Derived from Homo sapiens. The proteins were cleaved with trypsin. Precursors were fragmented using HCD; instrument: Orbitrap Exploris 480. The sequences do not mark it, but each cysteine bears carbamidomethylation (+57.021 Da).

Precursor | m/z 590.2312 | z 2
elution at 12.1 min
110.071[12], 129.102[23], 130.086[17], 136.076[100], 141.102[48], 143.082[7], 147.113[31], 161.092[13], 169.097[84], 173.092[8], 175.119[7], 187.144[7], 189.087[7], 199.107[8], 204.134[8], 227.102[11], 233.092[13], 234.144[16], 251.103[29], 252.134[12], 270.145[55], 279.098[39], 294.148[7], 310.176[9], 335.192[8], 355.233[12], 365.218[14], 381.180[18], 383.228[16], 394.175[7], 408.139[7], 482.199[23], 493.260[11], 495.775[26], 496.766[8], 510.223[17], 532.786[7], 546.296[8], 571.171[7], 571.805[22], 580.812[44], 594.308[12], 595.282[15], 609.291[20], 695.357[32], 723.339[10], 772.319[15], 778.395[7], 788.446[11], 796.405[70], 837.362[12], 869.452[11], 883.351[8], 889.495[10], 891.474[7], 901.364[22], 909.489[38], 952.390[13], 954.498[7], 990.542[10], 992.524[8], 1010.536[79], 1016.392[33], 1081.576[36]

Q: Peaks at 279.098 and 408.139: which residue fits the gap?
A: That is a gap of 129.041, so it matches glutamate (E) (residue mass 129.043).

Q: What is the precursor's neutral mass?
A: 1178.448 Da = 2 × (m/z − 1.00728).

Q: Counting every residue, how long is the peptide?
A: The peptide has 9 residues.

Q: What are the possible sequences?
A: YDEM[+31.9898]VESM[+15.9949]K (90%)

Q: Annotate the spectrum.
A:
  136.076 imm. Y
  279.098 b2
  1016.392 y8
  147.113 y1
  251.103 a2
  129.102 y1-H2O
  901.364 y7
  609.291 y5
  381.180 y3
  510.223 y4
  130.086 y1-NH3
  772.319 y6
  952.390 y8-CH4SO
  837.362 y7-CH4SO
  883.351 y7-H2O
  571.171 b4
  294.148 y2
  408.139 b3

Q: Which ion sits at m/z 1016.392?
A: Ion y8 is the peak at m/z 1016.392: the last 8 residues (DEMVESMK), charge 1+.

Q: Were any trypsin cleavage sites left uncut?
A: It has none.

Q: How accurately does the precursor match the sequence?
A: A theoretical m/z of 590.2308 puts the error at +0.6 ppm.

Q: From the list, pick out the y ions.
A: y1, y2, y3, y4, y5, y6, y7 and y8.